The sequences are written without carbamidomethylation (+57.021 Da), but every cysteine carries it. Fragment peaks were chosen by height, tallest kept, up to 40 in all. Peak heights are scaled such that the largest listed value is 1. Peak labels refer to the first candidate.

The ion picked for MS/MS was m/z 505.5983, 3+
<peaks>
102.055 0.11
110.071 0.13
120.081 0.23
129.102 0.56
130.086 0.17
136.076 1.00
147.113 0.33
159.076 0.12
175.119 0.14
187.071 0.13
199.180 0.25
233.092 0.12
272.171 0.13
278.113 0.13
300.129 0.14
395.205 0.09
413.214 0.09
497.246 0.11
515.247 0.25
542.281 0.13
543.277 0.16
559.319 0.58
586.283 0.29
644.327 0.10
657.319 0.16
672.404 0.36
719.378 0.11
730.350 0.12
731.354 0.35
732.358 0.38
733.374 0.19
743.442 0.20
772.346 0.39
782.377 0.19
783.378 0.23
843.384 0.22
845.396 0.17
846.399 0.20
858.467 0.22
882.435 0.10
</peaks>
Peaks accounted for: y1 (147.113) | y5 (559.319) | y6 (672.404) | y7 (743.442) | y8 (858.467) | b4 (515.247) | b5 (586.283) | b6 (657.319) | b7 (772.346) | b8 (843.384) | y1-18 (129.102) | y1-17 (130.086) | internal NNA (300.129) | internal ALNN (413.214) | imm E (102.055)
Leading candidate: KEQEAADALNNAIK, probability 0.99
Modified residues: none
Elemental formula: C63H107N19O24
Theoretical neutral mass: 1513.7736 Da
Matched intensity: 45%
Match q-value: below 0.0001
Precursor neutral mass: 1513.773 Da
Order not fixed by the main ion series: K1-E4, N10-I13

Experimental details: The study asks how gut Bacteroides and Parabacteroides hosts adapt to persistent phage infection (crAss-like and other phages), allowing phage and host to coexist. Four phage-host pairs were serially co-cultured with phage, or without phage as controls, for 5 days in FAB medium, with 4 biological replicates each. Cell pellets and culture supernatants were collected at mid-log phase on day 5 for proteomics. The digesting enzyme was trypsin. The mass spectrometer used was Orbitrap Exploris 480, with HCD as the fragmentation method.